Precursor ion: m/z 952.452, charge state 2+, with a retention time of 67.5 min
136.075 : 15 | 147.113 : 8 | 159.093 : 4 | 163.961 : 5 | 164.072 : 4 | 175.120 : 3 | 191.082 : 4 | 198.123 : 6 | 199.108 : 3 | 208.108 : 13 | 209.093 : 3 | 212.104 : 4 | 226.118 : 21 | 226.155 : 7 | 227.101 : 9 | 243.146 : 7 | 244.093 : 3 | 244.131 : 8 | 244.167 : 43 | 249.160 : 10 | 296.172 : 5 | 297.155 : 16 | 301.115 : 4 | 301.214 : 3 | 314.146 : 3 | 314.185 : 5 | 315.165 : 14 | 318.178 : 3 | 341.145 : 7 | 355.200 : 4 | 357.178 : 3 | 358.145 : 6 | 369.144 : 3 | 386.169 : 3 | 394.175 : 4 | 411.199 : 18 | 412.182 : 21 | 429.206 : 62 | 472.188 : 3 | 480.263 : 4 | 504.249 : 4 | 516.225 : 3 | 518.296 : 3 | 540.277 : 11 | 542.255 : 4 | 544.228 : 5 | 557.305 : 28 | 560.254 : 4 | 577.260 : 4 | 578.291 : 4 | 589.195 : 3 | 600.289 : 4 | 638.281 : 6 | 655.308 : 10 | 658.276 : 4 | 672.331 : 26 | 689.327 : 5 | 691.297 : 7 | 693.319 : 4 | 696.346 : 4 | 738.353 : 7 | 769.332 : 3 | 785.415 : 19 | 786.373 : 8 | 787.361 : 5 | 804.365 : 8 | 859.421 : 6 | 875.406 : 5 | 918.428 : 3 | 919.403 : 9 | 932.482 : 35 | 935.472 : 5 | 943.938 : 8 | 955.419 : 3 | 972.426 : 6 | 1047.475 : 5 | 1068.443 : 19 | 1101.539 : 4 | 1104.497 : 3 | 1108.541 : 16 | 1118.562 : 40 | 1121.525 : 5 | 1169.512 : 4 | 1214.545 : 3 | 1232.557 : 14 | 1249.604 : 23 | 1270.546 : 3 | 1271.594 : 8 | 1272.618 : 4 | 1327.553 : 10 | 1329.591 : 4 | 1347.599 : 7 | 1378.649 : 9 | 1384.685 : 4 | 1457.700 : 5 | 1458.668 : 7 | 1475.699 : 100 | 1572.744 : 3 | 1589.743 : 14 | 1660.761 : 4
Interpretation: ADKNPEMWFLDQGQPK (high, 99%)
Chemical formula: C85H126N22O26S
Calculated mass: 1902.8934 Da
Bond coverage: 12 of 15
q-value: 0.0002
Source protein: Exo-1,4-beta glucosidase (PBR_0352, D8DY03)
Taxon: Segatella baroniae
Observed mass: 1902.889 Da
Ion assignments:
y12	1475.70
b4	429.21
y2	244.17
y9	1118.56
y8	932.48
y5	557.31
y6	672.33
y10	1249.60
internal-QP	226.12
b4-NH3	412.18
y7	785.42
b4-H2O	411.20
b3-H2O	297.16
y13	1589.74
b3	315.17
y5-NH3	540.28
b6	655.31
internal-PE	227.10
y11	1378.65
p-NH3++	943.94
y13-H2O++	786.37
y1	147.11
internal-DK	244.13
y12++	738.35
internal-KN	243.15
y2-H2O	226.16
b11	1347.60
y12-NH3	1458.67
internal-NPE	341.15
internal-PEM	358.15
y14++	859.42
internal-QP-CO	198.12
b8	972.43
b6-NH3	638.28
y12-H2O	1457.70
b11-H2O	1329.59
internal-DQG	301.12
b9++	560.25
y3-NH3	355.20
y9-NH3	1101.54
Imm-W	159.09
internal-NP	212.10
internal-QGQ	314.15
internal-LDQ	357.18
internal-PE-CO	199.11
internal-NPEM	472.19
internal-DQ	244.09
internal-PE-H2O	209.09

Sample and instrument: Organism: Segatella baroniae B14. The sample: strain: B14; material: cells; medium: M2-B. Peptides were produced with trypsin as the protease. The mass spectrometer used was Q Exactive HF, with HCD as the fragmentation method.